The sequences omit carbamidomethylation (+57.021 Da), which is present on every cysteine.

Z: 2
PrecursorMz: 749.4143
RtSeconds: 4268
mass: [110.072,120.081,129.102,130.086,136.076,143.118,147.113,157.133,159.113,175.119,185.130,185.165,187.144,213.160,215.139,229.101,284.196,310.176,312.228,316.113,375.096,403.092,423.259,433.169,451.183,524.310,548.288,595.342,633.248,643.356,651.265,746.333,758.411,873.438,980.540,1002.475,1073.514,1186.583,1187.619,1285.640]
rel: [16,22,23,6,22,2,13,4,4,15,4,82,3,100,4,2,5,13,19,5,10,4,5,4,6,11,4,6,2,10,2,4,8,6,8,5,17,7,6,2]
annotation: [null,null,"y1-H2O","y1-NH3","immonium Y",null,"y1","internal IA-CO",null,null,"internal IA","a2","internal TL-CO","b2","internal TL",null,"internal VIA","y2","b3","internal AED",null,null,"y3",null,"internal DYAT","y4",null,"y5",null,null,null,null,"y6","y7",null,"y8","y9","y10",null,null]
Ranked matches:
  VLVIAEDYATLYK, almost certain
Chemical formula: C71H112N14O21
Calculated monoisotopic mass: 1496.8126 Da
Precursor error: +0.9 ppm
Intensity explained: 76%
Bonds covered: 11 of 12
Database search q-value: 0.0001
Residues the ladder does not order: V1-L2

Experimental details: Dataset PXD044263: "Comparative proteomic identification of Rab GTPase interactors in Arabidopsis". The material is from Arabidopsis thaliana. Protein digestion was performed with trypsin. Acquisition was done on Q Exactive.